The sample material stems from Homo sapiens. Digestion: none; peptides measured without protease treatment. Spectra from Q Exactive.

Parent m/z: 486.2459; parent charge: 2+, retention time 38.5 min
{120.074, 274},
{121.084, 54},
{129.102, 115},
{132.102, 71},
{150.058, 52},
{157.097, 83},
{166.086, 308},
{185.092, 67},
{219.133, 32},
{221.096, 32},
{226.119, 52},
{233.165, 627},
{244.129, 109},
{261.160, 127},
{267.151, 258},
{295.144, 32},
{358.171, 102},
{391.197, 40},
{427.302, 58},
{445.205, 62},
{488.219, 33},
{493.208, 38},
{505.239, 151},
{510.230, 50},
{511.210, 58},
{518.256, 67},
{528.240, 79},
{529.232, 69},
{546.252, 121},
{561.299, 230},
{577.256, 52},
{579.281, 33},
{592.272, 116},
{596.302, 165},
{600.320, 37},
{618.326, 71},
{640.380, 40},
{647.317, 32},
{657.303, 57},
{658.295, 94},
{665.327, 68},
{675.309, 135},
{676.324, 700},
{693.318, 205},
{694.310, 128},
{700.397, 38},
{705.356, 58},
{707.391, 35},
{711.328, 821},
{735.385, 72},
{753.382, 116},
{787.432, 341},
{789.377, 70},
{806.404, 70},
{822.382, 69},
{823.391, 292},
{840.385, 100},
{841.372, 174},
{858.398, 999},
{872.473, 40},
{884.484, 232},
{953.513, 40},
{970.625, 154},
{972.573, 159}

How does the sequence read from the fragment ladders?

Precursor neutral mass is 970.477 Da (m/z 486.2459, charge state 2+).

y series from the C-terminal end, starting value H2O + H+ (19.018):
y1 166.086: +147.068 = F
y(n) 596.302: +430.216 = a gap of unknown composition
y(n) 711.328: +115.026 = D
y(n) 858.398: +147.070 = F
From the last y ion to the intact peptide (MH+): 113.09 = L/I

We read the b series from the N-terminus, starting from a proton (1.007):
b2 261.160: +260.153 = a gap that fits F + L/I (order open)
b(n) 618.326: +357.166 = a gap of unknown composition
b(n) 705.356: +87.030 = S
b(n) 806.404: +101.048 = T
End of the b ladder to MH+ - H2O: 147.07 = F

b 618.326 plus y 596.302 differs from the neutral mass plus two protons by 242.14 = a gap that fits E + L/I, or K + N (order open)

Putting the steps together: LFD[gap 242.14]STF. This is not a full sequence. I and L are not distinguished.

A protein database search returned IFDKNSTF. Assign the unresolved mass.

KN weighs 242.138, for the gap of 242.14.
Calculated mass 970.476 Da; observed 970.477 Da.

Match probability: 99%
Annotation: [(166.086, "y1"), (233.165, "a2"), (244.129, "b4-NH3²⁺"), (261.160, "b2"), (358.171, "b3-H2O"), (391.197, "internal FDK"), (445.205, "internal DKNS"), (505.239, "internal FDKN"), (579.281, "y5-NH3"), (596.302, "y5"), (600.320, "b5-H2O"), (618.326, "b5"), (693.318, "y6-H2O"), (694.310, "y6-NH3"), (705.356, "b6"), (711.328, "y6"), (789.377, "b7-NH3"), (806.404, "b7"), (840.385, "y7-H2O"), (841.372, "y7-NH3"), (858.398, "y7")]